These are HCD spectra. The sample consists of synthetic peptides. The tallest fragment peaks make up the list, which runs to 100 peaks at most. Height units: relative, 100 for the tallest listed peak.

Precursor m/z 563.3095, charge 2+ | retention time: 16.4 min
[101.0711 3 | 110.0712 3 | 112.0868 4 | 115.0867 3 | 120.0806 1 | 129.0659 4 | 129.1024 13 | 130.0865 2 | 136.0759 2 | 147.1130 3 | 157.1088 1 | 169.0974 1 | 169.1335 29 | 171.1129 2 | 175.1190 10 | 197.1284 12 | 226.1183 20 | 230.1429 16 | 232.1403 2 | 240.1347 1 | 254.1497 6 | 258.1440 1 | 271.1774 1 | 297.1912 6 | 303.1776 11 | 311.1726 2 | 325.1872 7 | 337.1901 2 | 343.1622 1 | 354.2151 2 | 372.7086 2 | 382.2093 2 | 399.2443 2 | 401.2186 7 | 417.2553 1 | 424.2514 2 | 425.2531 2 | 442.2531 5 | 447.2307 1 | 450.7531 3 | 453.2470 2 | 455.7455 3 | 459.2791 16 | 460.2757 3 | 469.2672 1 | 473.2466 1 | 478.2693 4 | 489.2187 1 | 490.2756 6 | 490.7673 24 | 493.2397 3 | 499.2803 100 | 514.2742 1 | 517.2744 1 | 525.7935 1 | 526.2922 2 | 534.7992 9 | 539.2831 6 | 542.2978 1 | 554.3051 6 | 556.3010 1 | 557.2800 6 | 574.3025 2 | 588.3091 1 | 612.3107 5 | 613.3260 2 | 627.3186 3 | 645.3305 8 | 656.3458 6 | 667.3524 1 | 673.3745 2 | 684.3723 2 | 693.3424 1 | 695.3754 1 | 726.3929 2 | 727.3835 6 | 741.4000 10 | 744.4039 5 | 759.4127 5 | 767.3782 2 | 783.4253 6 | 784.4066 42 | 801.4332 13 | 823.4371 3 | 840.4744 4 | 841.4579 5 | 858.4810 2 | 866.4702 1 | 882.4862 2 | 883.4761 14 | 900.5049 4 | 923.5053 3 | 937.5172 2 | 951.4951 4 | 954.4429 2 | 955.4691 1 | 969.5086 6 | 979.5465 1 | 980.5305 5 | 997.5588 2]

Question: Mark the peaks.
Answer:
  101.0711 a2
  112.0868 imm. R-NH3
  129.0659 b2
  157.1088 y1-H2O
  169.0974 AP internal
  169.1335 PV-CO internal
  171.1129 AV internal
  175.1190 y1
  197.1284 PV internal
  226.1183 b3
  232.1403 y2
  254.1497 PVG internal
  297.1912 a4
  303.1776 y3
  325.1872 b4
  337.1901 y6^2+
  343.1622 GAVD internal
  354.2151 a5
  372.7086 y7^2+
  382.2093 b5
  401.2186 y8^2+
  425.2531 a6
  442.2531 y4-NH3
  450.7531 y9^2+
  453.2470 b6
  459.2791 y4
  490.2756 y10-H2O^2+
  490.7673 y10-NH3^2+
  499.2803 y10^2+
  525.7935 y11-H2O^2+
  526.2922 y11-NH3^2+
  534.7992 y11^2+
  539.2831 PVGAVD internal
  554.3051 parent-H2O^2+
  556.3010 y5-H2O
  557.2800 y5-NH3
  574.3025 y5
  656.3458 y6-NH3
  673.3745 y6
  726.3929 y7-H2O
  727.3835 y7-NH3
  744.4039 y7
  783.4253 y8-H2O
  784.4066 y8-NH3
  801.4332 y8
  823.4371 b9
  882.4862 y9-H2O
  883.4761 y9-NH3
  900.5049 y9
  923.5053 a11
  951.4951 b11
  979.5465 y10-H2O
  980.5305 y10-NH3
  997.5588 y10

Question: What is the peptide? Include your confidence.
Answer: GAPVGAVDRAGR (high, 99%)

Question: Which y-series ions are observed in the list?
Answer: y1, y2, y3, y4, y5, y6, y7, y8, y9, y10 and y11.

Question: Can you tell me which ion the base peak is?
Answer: The signal at m/z 499.2803 is annotated y10^2+: the last 10 residues (PVGAVDRAGR), charge 2+.

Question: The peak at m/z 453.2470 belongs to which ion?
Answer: m/z 453.2470 is assigned as b6, that is, the first 6 residues (GAPVGA), charge 1+.